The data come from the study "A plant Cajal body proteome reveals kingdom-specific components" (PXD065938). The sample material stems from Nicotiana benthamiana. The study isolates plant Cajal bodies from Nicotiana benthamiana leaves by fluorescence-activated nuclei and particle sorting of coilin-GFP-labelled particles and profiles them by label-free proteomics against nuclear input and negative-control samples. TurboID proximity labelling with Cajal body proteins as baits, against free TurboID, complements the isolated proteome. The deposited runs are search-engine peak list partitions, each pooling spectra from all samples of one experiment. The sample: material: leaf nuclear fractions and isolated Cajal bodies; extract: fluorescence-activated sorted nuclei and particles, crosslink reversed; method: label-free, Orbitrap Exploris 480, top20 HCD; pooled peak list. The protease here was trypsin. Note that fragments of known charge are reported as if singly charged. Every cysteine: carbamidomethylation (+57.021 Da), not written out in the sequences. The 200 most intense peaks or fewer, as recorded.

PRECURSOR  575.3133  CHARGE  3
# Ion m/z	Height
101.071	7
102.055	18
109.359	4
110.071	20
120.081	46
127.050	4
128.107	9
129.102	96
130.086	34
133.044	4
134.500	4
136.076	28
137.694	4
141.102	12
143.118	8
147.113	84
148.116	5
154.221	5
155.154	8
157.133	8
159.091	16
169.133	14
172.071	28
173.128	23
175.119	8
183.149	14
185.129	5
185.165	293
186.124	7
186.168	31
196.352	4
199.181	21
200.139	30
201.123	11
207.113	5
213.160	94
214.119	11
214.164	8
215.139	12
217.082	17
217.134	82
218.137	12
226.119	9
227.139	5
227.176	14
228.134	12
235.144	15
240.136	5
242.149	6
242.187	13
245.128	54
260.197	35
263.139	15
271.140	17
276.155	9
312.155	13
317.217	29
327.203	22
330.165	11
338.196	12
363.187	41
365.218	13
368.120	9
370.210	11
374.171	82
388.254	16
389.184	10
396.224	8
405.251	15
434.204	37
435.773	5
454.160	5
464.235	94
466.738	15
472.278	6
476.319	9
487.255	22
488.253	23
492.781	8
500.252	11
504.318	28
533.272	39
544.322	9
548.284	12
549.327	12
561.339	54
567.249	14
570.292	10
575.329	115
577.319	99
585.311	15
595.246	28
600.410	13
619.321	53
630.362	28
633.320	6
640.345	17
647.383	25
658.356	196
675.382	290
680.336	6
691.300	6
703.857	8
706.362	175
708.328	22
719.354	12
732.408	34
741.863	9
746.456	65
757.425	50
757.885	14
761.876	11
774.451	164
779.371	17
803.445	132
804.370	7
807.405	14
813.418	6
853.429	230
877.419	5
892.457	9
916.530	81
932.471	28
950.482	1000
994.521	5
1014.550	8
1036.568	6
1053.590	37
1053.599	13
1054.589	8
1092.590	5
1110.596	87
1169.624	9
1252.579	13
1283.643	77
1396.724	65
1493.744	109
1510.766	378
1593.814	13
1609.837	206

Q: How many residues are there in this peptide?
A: It has 15 residues.

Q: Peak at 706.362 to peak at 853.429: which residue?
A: Spacing 147.067 -> phenylalanine (F), residue mass 147.068.

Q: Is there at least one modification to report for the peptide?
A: Negative.

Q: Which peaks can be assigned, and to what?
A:
m/z 102.055: imm E
m/z 120.081: imm F
m/z 129.102: y1-H2O
m/z 130.086: y1-NH3
m/z 136.076: imm Y
m/z 147.113: y1
m/z 148.116: y1 M+1
m/z 172.071: internal GN
m/z 186.124: internal NV-CO
m/z 214.119: internal NV
m/z 215.139: internal IT
m/z 217.082: internal SE
m/z 217.134: internal PF-CO
m/z 218.137: internal PF-CO M+1
m/z 235.144: internal YV-CO
m/z 242.187: b2
m/z 245.128: internal PF
m/z 263.139: internal YV
m/z 271.140: internal VGN
m/z 276.155: y2
m/z 338.196: b6++
m/z 363.187: y3
m/z 370.210: internal VGNV
m/z 374.171: internal PFE
m/z 405.251: b3
m/z 434.204: internal YVGN
m/z 464.235: y4
m/z 466.738: y8-H2O++
m/z 487.255: internal PFEI
m/z 504.318: b4
m/z 561.339: b5
m/z 577.319: y5
m/z 647.383: a6
m/z 658.356: b6-NH3
m/z 675.382: b6
m/z 706.362: y6
m/z 746.456: a7
m/z 757.425: b7-NH3
m/z 774.451: b7
m/z 853.429: y7
m/z 932.471: y8-H2O
m/z 950.482: y8

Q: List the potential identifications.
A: KIYVGNVPFEITSEK (prob. 99%)

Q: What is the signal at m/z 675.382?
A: The identity of the m/z 675.382 peak is b6: the first 6 residues (KIYVGN), charge 1+.

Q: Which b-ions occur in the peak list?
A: b2, b3, b4, b5, b6 and b7.